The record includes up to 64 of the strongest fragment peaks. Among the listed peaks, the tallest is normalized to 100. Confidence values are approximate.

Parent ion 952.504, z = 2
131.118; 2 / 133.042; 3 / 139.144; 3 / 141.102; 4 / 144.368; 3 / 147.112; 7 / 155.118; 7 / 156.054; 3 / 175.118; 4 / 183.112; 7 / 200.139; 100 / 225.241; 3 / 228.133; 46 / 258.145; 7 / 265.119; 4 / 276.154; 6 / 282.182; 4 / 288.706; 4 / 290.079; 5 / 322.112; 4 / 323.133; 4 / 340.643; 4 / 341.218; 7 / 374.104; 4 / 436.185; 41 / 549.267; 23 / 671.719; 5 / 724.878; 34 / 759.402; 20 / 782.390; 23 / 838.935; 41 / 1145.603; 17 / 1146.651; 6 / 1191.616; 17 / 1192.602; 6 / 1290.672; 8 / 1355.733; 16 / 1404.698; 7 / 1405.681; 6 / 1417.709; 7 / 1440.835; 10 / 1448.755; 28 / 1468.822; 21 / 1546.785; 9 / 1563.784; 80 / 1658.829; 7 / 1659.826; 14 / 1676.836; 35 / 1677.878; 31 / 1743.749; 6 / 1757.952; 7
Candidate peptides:
1) NILN(+0.98)GTVFREPILC(+57.02)EK - high, 99%
Mods: deamidation on N4 and carbamidomethylation on C14
Backbone bonds with an ion: 10 of 15
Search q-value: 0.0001
Source protein: Isocitrate dehydrogenase [NADP] (MEDL_67662, A0A8S3VHW6)
Protein positions: 139-154
Protein's organism: Mytilus edulis
Measured neutral mass: 1902.993 Da
Order not fixed by the main ion series: N1-I2, G5-T6, F8-E10, P11-I12
Fragment annotation:
131.118; 2 [n/a] / 133.042; 3 [imm C(cam)] / 139.144; 3 [n/a] / 141.102; 4 [n/a] / 144.368; 3 [n/a] / 147.112; 7 [y1] / 155.118; 7 [n/a] / 156.054; 3 [n/a] / 175.118; 4 [n/a] / 183.112; 7 [n/a] / 200.139; 100 [a2] / 225.241; 3 [n/a] / 228.133; 46 [b2] / 258.145; 7 [y2-H2O] / 265.119; 4 [n/a] / 276.154; 6 [y2] / 282.182; 4 [n/a] / 288.706; 4 [n/a] / 290.079; 5 [int(C(+57.02)E)] / 322.112; 4 [n/a] / 323.133; 4 [n/a] / 340.643; 4 [n/a] / 341.218; 7 [b3] / 374.104; 4 [n/a] / 436.185; 41 [y3] / 549.267; 23 [y4] / 671.719; 5 [n/a] / 724.878; 34 [y12^2] / 759.402; 20 [y6] / 782.390; 23 [y13^2] / 838.935; 41 [y14^2] / 1145.603; 17 [b10] / 1146.651; 6 [n/a] / 1191.616; 17 [y9] / 1192.602; 6 [n/a] / 1290.672; 8 [y10] / 1355.733; 16 [b12] / 1404.698; 7 [n/a] / 1405.681; 6 [n/a] / 1417.709; 7 [n/a] / 1440.835; 10 [n/a] / 1448.755; 28 [y12] / 1468.822; 21 [b13] / 1546.785; 9 [n/a] / 1563.784; 80 [y13] / 1658.829; 7 [y14-H2O] / 1659.826; 14 [y14-NH3] / 1676.836; 35 [y14] / 1677.878; 31 [n/a] / 1743.749; 6 [n/a] / 1757.952; 7 [n/a]

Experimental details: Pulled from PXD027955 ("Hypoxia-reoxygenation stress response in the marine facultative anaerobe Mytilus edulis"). Origin (species): Mytilus edulis. Sample details: material: digestive gland mitochondria; extract: phosphoprotein enrichment; treatment: normoxic control. Proteins were digested with trypsin. Tandem mass spectra were obtained on Q Exactive.